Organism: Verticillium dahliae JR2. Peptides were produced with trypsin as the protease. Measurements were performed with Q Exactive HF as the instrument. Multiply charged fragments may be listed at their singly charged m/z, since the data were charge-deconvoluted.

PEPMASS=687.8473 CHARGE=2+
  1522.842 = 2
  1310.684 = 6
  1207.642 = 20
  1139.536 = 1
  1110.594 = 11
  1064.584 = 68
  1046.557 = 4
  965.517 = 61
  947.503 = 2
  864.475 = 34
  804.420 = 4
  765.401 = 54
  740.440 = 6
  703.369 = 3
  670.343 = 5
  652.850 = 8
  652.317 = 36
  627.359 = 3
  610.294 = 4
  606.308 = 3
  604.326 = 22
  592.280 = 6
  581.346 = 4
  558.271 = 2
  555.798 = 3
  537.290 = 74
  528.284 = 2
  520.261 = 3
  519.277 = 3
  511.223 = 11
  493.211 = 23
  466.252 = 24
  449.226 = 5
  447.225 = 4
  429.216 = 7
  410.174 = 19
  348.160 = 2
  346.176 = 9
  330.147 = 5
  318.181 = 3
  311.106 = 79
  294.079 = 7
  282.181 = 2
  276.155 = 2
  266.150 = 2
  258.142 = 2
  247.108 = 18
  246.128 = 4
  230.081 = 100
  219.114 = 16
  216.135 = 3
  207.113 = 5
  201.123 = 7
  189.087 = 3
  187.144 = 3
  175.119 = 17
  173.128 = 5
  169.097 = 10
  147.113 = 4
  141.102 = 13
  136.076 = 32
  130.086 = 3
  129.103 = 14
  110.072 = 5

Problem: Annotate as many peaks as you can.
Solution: y1 +R 175.119 | y4 +PGH 466.252 | y5 +A 537.290 | y6 +D 652.317 | y7 +I 765.401 | y8 +V 864.475 | y9 +T 965.517 | y10 +V 1064.584 | b2 +YM[Oxidation] 311.106 | b3 +V 410.174 | b4 +T 511.223 | b5 +V 610.294 | y4-NH3 449.226 | y5-NH3 520.261 | y9-H2O 947.503 | b2-CH4SO 247.108 | b3-CH4SO 346.176 | b4-CH4SO 447.225 | b4-H2O 493.211 | b5-H2O 592.280 | int. AP-CO 141.102 | int. AP 169.097 | int. VT-CO 173.128 | int. VT 201.123 | int. M[Oxidation]VT-H2O 330.147 | int. M[Oxidation]VT 348.160 | imm. H 110.072 | imm. Y 136.076

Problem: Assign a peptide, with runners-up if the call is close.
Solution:
#1 YM[Oxidation]VTVIDAPGHR - 99%

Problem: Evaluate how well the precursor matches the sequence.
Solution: The calculated m/z equals 687.8454; accordingly, the error equals +2.8 ppm.